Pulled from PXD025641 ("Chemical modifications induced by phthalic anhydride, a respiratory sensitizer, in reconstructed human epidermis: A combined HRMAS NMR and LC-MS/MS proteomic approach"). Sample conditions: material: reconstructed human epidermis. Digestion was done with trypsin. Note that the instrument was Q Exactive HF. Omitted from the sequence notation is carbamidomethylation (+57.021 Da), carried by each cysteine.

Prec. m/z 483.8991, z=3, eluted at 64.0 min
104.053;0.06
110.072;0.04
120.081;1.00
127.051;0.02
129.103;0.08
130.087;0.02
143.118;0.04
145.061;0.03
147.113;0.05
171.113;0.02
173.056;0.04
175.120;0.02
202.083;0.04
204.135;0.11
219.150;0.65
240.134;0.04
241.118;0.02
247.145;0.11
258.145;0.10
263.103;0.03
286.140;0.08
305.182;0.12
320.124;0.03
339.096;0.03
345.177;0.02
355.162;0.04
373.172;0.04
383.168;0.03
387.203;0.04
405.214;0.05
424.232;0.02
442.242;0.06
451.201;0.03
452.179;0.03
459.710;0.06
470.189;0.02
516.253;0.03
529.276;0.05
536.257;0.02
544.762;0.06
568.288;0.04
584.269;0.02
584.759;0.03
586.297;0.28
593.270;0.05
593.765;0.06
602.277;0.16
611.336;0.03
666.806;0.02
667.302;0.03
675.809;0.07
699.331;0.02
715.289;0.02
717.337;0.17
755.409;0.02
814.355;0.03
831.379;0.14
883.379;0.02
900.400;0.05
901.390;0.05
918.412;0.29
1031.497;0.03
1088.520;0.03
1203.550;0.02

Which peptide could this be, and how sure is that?
VFN(deam)GLSNMGSHTGK
ID confidence: 0.99

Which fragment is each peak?
y1 147.113, y2 204.135, y3 305.182, y4 442.242, y5 529.276, y6 586.297, y7 717.337, y8 831.379, y9 918.412, y9^2 459.710, y10 1031.497, y10^2 516.253, y11 1088.520, y11^2 544.762, y12 1203.550, y12^2 602.277, y13^2 675.809, b2 247.145, y1-18 129.103, y1-17 130.087, y4-18 424.232, y6-18 568.288, y7-18 699.331, y8-17 814.355, y9-18 900.400, y9-17 901.390, y9-17^2 451.201, y12-18^2 593.270, y12-17^2 593.765, y13-18^2 666.806, y13-17^2 667.302, a2 219.150, internal-GS-18 127.051, internal-GL-28 143.118, internal-GS 145.061, internal-GL 171.113, internal-N(deam)G 173.056, internal-SN 202.083, internal-GLS-18 240.134, internal-GLS 258.145, internal-FN(deam) 263.103, internal-N(deam)GL 286.140, internal-FN(deam)G 320.124, internal-N(deam)GLS 373.172, internal-GSHT 383.168, imm(M) 104.053, imm(H) 110.072, imm(F) 120.081

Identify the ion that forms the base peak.
The peak at m/z 120.081 is assigned to imm(F), which represents the immonium ion of phenylalanine.

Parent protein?
Suprabasin (SBSN, Q6UWP8), residues 68 to 81.

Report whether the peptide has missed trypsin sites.
Count: 0.

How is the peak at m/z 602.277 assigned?
It is y12^2 at m/z 602.277: the last 12 residues (NGLSNMGSHTGK), charge 2+.